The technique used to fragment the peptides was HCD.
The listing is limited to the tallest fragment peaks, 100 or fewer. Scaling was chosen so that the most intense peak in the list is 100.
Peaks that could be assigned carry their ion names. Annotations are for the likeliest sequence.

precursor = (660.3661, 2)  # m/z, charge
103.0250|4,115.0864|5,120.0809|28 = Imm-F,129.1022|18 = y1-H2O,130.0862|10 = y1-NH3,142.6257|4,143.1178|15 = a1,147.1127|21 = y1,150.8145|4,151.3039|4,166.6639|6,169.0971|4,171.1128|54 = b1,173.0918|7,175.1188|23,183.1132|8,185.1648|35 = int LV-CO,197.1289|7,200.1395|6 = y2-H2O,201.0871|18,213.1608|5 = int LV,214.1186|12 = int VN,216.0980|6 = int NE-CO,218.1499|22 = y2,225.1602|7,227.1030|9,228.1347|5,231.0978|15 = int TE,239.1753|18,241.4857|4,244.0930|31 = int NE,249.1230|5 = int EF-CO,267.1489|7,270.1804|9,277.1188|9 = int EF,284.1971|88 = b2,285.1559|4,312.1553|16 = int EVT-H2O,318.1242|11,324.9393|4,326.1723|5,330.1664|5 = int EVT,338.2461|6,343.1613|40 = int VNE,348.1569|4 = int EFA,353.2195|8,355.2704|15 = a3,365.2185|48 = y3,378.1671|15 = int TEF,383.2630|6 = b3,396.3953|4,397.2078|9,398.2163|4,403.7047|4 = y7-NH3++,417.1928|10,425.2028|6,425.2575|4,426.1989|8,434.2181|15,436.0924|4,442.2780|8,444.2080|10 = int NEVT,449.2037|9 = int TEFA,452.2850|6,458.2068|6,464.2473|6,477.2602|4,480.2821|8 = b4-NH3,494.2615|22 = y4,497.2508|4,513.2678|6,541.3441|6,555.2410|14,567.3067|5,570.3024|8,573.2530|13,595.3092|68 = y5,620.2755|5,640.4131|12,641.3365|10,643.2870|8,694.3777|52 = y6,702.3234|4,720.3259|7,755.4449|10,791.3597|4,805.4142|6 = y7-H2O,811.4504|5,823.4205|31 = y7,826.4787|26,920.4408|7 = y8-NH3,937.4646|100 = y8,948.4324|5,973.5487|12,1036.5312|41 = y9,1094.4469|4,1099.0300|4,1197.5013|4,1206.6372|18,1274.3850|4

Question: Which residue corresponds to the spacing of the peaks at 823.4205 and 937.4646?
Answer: The observed gap, 114.0441, agrees with the residue mass of asparagine (N), 114.0429.

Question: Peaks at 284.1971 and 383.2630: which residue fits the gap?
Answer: The gap is 99.0659, which matches valine (V), residue mass 99.0684.

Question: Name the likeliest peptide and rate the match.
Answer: (ac)-KLVNEVTEFAK
Confidence: 95%